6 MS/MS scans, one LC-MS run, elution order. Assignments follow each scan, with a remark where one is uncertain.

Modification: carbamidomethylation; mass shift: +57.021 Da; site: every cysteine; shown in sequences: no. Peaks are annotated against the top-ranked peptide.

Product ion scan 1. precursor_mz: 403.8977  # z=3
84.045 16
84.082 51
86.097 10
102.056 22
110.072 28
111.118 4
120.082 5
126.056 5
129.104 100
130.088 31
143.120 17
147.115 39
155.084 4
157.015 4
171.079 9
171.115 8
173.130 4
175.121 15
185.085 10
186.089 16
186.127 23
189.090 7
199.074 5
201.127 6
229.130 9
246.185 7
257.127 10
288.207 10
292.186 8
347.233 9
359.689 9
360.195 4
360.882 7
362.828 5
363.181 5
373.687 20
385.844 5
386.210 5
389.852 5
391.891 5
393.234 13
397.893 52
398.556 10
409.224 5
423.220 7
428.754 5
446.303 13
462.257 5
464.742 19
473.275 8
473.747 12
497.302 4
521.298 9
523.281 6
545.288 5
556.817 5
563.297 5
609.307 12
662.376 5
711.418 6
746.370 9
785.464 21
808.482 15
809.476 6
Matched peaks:
* 147.115 = y1 +K
* 246.185 = y2 +V
* 347.233 = y3 +T
* 446.303 = y4 +V
* 292.186 = y5(2+) +H
* 711.418 = y7 +GA
* 808.482 = y8 +P
* 497.302 = y10(2+) +GK
* 360.882 = y11(3+) +S
* 129.104 = y1-H2O
* 130.088 = y1-NH3
* 199.074 = b2-H2O
* 609.307 = b7-H2O
* 746.370 = b8-H2O
* 373.687 = b8-H2O(2+)
* 423.220 = b9-H2O(2+)
* 473.747 = b10-H2O(2+)
* 523.281 = b11-H2O(2+)
* 102.056 = a1
* 189.090 = a2
* 397.893 = precursor-H2O(3+)
* 363.181 = int PGAH
* 409.224 = int AHVT
* 563.297 = int PGAHVT
* 84.045 = immonium E-H2O
* 84.082 = immonium K-NH3
* 110.072 = immonium H
Peptide call: ESGKPGAHVTVK (99%)

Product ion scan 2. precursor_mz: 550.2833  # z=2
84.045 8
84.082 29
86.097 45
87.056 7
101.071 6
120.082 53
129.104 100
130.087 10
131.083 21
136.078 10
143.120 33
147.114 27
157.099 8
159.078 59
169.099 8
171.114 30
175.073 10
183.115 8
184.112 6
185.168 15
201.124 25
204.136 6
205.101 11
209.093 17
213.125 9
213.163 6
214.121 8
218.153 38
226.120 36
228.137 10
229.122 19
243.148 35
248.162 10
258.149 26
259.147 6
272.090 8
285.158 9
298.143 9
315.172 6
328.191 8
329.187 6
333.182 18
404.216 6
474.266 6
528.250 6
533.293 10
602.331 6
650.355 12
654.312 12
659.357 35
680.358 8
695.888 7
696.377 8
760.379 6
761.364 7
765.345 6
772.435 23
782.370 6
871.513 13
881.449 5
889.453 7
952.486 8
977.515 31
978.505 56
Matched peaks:
* 147.114 = y1 +K
* 248.162 = y2 +T
* 654.312 = y5 +YQD
* 782.370 = y6 +Q
* 952.486 = y8 +GL
* 205.101 = b2 +FG
* 129.104 = y1-H2O
* 130.087 = y1-NH3
* 765.345 = y6-NH3
* 84.045 = immonium Q-NH3
* 84.082 = immonium K-NH3
* 86.097 = immonium L/I
* 101.071 = immonium Q
* 120.082 = immonium F
* 136.078 = immonium Y
Peptide call: FGLQYQDTK (90%)

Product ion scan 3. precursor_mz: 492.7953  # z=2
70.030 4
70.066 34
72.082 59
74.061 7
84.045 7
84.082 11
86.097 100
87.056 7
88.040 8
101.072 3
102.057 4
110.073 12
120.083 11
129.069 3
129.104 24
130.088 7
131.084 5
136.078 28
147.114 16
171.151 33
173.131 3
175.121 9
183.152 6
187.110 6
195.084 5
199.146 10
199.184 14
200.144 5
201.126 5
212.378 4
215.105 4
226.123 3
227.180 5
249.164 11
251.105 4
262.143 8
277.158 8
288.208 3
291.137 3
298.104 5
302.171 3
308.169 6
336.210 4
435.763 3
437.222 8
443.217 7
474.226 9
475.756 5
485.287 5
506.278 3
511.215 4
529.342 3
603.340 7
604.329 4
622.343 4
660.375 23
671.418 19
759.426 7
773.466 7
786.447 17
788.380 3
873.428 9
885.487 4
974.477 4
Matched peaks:
* 147.114 = y1 +K
* 671.418 = y6
* 336.210 = y6(2+)
* 786.447 = y7 +D
* 199.146 = b2 +VV
* 129.104 = y1-H2O
* 130.088 = y1-NH3
* 171.151 = a2
* 187.110 = int SV
* 215.105 = int VD
* 70.066 = immonium P
* 72.082 = immonium V
* 84.045 = immonium Q-NH3
* 84.082 = immonium K-NH3
* 86.097 = immonium L/I
* 88.040 = immonium D
* 101.072 = immonium Q
Peptide call: VVDPIQSVK (50%) or none of these (50%)

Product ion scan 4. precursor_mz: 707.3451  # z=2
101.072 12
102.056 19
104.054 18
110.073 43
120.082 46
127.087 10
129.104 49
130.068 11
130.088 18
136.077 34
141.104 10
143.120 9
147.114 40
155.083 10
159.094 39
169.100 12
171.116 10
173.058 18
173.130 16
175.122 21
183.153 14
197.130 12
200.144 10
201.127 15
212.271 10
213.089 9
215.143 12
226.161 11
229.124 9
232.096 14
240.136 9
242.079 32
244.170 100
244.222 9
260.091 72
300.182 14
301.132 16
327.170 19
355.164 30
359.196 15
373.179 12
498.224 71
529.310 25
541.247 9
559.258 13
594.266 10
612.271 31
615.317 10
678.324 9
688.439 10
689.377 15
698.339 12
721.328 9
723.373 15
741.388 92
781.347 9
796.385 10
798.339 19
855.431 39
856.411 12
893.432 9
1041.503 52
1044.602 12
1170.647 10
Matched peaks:
* 147.114 = y1 +K
* 244.170 = y2 +P
* 359.196 = y3 +D
* 741.388 = y7
* 855.431 = y8 +N
* 1041.503 = y9 +W
* 173.058 = b2 +DG
* 260.091 = b3 +S
* 373.179 = b4 +I
* 559.258 = b5 +W
* 129.104 = y1-H2O
* 130.088 = y1-NH3
* 723.373 = y7-H2O
* 242.079 = b3-H2O
* 355.164 = b4-H2O
* 541.247 = b5-H2O
* 232.096 = a3
* 698.339 = precursor-H2O(2+)
* 143.120 = int GI-CO
* 171.116 = int GI
* 173.130 = int SI-CO
* 201.127 = int SI
* 213.089 = int PD
* 301.132 = int WN
* 498.224 = int PDGID
* 159.094 = immonium W
Peptide call: DGSIWNPDGIDPK (99%)

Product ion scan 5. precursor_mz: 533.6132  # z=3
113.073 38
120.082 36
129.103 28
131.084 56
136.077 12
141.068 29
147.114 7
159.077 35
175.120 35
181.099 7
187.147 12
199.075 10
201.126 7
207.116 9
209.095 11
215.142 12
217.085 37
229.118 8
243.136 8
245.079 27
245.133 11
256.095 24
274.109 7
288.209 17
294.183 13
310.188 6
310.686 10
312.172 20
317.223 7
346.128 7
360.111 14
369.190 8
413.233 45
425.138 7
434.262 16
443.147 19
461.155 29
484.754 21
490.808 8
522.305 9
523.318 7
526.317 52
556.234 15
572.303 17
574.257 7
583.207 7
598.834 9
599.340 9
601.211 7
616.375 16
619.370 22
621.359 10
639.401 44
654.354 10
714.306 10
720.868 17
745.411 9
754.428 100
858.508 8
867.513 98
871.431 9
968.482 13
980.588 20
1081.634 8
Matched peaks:
* 175.120 = y1 +R
* 312.172 = y2 +H
* 413.233 = y3 +T
* 207.116 = y3(2+)
* 526.317 = y4 +I
* 639.401 = y5 +I
* 754.428 = y6 +D
* 867.513 = y7 +I
* 434.262 = y7(2+)
* 980.588 = y8 +I
* 490.808 = y8(2+)
* 1081.634 = y9 +T
* 598.834 = y10(2+) +D
* 720.868 = y12(2+) +DE
* 159.077 = b2 +GT
* 274.109 = b3 +D
* 654.354 = y11-H2O(2+)
* 141.068 = b2-H2O
* 256.095 = b3-H2O
* 601.211 = b6-H2O
* 714.306 = b7-H2O
* 131.084 = a2
* 187.147 = int TI-CO
* 199.075 = int TD-H2O
* 201.126 = int ID-CO
* 215.142 = int TI
* 217.085 = int TD
* 229.118 = int ID
* 245.079 = int DE
* 346.128 = int TDE
* 461.155 = int TDED
* 599.340 = y10(2+) isotope
Peptide call: GTDEDTIIDIITHR (99%)

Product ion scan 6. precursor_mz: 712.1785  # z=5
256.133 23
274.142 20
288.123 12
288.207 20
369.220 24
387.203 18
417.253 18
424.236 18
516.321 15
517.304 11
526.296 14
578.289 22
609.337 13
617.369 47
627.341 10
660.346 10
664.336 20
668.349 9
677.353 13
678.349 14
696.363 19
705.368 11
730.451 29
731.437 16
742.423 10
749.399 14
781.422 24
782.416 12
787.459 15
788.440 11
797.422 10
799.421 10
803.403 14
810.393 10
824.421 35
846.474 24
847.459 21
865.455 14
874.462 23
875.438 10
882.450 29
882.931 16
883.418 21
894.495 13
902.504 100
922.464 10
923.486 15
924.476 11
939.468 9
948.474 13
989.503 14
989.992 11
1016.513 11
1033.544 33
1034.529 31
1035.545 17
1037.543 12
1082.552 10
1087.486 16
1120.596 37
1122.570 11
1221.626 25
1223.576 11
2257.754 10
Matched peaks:
* 664.336 = y6
* 948.474 = y9 +GNI
* 803.403 = y15(2+)
* 882.450 = y17(2+) +SA
* 989.503 = y19(2+) +TI
* 742.423 = b7
* 705.368 = b13(2+)
* 1016.513 = y20-NH3(2+)
* 1221.626 = y24-H2O(2+)
* 696.363 = b13-H2O(2+)
* 781.422 = b15-H2O(2+)
Peptide call: QSKPVTTPEEIAQVATISAN(deam)GDKEIGNIISDAMK (30%) or none of these (70%)

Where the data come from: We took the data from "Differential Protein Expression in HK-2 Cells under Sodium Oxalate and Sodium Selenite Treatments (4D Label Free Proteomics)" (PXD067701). Organism of origin: Homo sapiens. Experimental condition: strain: HK-2; material: cells. Digest: trypsin. Instrument: Q Exactive, HCD.